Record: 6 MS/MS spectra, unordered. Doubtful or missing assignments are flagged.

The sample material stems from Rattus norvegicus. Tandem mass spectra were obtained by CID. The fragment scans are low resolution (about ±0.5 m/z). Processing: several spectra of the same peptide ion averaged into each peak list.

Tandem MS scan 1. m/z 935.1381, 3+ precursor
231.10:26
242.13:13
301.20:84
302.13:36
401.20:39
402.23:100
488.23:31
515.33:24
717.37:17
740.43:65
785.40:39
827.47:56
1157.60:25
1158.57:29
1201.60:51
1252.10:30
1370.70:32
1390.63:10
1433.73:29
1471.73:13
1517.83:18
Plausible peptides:
- TEAVSPTVSQLSAVFENSESPGAITPGK	good
Monoisotopic mass: 2802.3923 Da | Cleavages seen: 12 of 27 | Stretches of unproven order: T1-E2, A3-V4, P6-V8, S9-V14, N17-E19, P21-A23, P26-K28
Peak identities: {"231.10": "b2", "301.20": "y3", "401.20": "b4", "402.23": "y4", "488.23": "b5", "515.33": "y5", "717.37": "y14++", "740.43": "y8", "785.40": "b8", "827.47": "y9", "1157.60": "y12", "1158.57": "y23++", "1201.60": "b24++", "1252.10": "b25++ or y25++", "1370.70": "b14", "1433.73": "y14", "1517.83": "b15"}

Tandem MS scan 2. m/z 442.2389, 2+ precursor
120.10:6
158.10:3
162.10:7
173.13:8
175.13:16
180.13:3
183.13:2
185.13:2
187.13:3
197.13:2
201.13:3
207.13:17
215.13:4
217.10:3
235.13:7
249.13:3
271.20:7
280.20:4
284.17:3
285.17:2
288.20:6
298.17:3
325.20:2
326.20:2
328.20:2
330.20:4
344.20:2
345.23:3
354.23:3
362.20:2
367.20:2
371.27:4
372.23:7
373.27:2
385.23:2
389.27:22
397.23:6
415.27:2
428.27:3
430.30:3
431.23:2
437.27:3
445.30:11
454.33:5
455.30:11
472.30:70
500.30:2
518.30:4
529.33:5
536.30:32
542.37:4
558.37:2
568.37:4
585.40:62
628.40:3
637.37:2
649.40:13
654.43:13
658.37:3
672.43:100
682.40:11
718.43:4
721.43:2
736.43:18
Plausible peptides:
- FSIM[+15.9949]TLR	tentative
- FSLM[+15.9949]TLR	tentative
Mass alone cannot separate the I and L versions.
Peak identities, taking the likeliest candidate: {"158.10": "y1-NH3", "175.13": "y1", "207.13": "a2", "217.10": "b2-H2O", "235.13": "b2", "271.20": "y2-NH3", "288.20": "y2", "330.20": "b3-H2O", "371.27": "y3-H2O", "372.23": "y3-NH3", "373.27": "y3-NH3 13C", "389.27": "y3", "518.30": "y4-H2O", "536.30": "y4", "649.40": "y5", "718.43": "y6-H2O", "736.43": "y6"}

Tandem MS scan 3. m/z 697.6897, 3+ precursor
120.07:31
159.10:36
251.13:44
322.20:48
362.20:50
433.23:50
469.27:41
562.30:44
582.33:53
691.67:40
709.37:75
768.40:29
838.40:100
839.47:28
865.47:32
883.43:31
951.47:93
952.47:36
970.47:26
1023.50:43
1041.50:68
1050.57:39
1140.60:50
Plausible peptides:
- LHAFIWDSAVLEFEASQK	firm
Monoisotopic mass: 2090.0473 Da | Cleavages seen: 14 of 17 | Stretches of unproven order: L1-H2, S16-K18
Peak identities: {"120.07": "immonium F", "159.10": "immonium W", "251.13": "b2", "322.20": "b3", "362.20": "y3", "433.23": "y4", "469.27": "b4", "562.30": "y5", "582.33": "b5", "709.37": "y6", "768.40": "b6", "838.40": "y7", "839.47": "y7 13C", "865.47": "b15++ or b7-H2O", "883.43": "b7", "951.47": "y8", "952.47": "y8 13C", "970.47": "b8", "1023.50": "b9-H2O", "1041.50": "b9", "1050.57": "y9", "1140.60": "b10"}

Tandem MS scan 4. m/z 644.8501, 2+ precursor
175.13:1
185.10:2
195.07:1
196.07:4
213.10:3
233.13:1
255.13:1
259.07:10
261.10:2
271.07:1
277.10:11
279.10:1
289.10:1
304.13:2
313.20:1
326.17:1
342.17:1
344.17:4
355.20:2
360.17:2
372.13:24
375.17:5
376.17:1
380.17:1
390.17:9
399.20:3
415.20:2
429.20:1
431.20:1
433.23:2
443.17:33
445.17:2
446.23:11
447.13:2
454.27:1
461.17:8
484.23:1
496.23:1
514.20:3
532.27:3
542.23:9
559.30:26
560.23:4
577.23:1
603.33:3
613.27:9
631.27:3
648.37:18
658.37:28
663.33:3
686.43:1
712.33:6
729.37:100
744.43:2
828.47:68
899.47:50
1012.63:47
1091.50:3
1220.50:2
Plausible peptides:
- EM[+15.9949]LAVAVLAAER	firm
Monoisotopic mass: 1287.6857 Da | Cleavages seen: 10 of 11 | Stretches of unproven order: E1-M2
Peak identities: {"175.13": "y1", "259.07": "b2-H2O", "277.10": "b2", "304.13": "y2", "372.13": "b3-H2O", "375.17": "y3", "376.17": "y3 13C", "390.17": "b3", "415.20": "y8++", "443.17": "b4-H2O", "446.23": "y4", "447.13": "y4 13C", "461.17": "b4", "532.27": "a5", "542.23": "b5-H2O or y5-NH3", "559.30": "y5", "560.23": "b5", "603.33": "a6", "613.27": "b6-H2O", "631.27": "b6", "658.37": "y6", "729.37": "y7", "828.47": "y8", "899.47": "y9", "1012.63": "y10"}

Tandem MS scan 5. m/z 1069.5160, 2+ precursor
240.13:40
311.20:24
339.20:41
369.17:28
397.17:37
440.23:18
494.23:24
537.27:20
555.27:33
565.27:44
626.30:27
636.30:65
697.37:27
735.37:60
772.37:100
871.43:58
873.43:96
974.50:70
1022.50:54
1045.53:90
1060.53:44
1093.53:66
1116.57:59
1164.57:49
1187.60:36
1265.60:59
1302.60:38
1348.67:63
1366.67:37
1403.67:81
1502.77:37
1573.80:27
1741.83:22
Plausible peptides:
- Q[-17.0265]ADVPAAVTDAAATTPAAEDAAK	firm
Monoisotopic mass: 2137.0175 Da | Cleavages seen: 12 of 22 | Stretches of unproven order: Q1-V4, P16-K23
Peak identities: {"369.17": "a4", "397.17": "b4", "494.23": "b5", "537.27": "a6", "565.27": "b6", "636.30": "b7", "735.37": "b8", "772.37": "y8", "871.43": "y19++", "873.43": "y9", "974.50": "y10", "1022.50": "b11", "1045.53": "y11", "1060.53": "precursor-H2O++", "1093.53": "b12", "1116.57": "y12", "1164.57": "b13", "1187.60": "y13", "1265.60": "b14", "1302.60": "y14", "1348.67": "b15-H2O", "1366.67": "b15", "1403.67": "y15", "1502.77": "y16", "1573.80": "y17", "1741.83": "y19"}

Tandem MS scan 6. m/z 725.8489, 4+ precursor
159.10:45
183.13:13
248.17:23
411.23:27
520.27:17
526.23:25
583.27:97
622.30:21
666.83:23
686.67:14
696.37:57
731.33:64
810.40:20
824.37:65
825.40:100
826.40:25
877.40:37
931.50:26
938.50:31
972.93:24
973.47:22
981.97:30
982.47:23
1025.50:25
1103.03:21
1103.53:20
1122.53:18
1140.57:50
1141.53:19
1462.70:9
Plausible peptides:
- PIGHDGYHPTSVAEWLDSIELGDYTK	firm
Monoisotopic mass: 2899.3665 Da | Cleavages seen: 14 of 25 | Stretches of unproven order: P1-D5, G6-H8, P9-A13, T25-K26
Peak identities: {"159.10": "immonium W", "183.13": "a2", "248.17": "y2", "411.23": "y3", "520.27": "b5", "526.23": "y4", "583.27": "y5", "622.30": "b12-H2O++", "666.83": "b13++", "696.37": "y6", "731.33": "b14++", "824.37": "b15++", "825.40": "y7", "826.40": "y7 13C", "877.40": "b8", "938.50": "y8", "972.93": "b18-H2O++", "981.97": "b18++", "1025.50": "y9", "1103.03": "b20++", "1122.53": "y10-H2O", "1140.57": "y10", "1141.53": "y10 13C"}